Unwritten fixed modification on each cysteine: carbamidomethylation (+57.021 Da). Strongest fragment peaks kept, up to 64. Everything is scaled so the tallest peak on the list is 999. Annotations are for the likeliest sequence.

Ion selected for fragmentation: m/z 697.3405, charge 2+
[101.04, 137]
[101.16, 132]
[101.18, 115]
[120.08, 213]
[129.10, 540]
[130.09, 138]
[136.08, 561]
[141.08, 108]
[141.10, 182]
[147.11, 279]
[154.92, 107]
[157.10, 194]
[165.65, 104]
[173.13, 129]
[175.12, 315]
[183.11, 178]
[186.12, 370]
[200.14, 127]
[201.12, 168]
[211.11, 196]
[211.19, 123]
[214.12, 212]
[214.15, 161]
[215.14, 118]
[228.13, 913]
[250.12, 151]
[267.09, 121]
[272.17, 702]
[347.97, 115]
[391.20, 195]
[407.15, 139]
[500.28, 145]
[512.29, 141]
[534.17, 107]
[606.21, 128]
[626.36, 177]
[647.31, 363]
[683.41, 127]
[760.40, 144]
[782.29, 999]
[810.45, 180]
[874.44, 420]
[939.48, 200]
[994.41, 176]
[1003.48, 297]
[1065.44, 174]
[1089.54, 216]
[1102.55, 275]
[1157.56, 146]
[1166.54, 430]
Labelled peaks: 228.13: b2, 272.17: y2, 136.08: imm Y, 1166.54: y9, 874.44: y7, 647.31: y5, 175.12: y1, 1003.48: y8, 1102.55: y9-CH4SO, 939.48: y8-CH4SO, 211.11: b2-NH3, 391.20: b3, 810.45: y7-CH4SO, 500.28: y4, 760.40: y6, 407.15: int. NYE, 200.14: a2
Best hit: INYENIM[+15.9949]EVPR
Est. probability: 0.99
Alternatives: none close
Theoretical neutral mass: 1392.6708 Da
Cleavages seen: 8 of 10
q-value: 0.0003

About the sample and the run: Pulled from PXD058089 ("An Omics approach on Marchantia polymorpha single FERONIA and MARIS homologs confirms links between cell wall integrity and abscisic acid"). Sample species: Marchantia polymorpha. Recorded for this sample: run type: fraction series; material: thallus with rhizoids; pooled conditions: Tak-1, Tak-2, Mpfer-1, Mpmri-1; extract: strong cation exchange fractionation; fraction: SCX fraction 6. Protease used: trypsin. Note that the data were acquired on Q Exactive Plus with HCD fragmentation.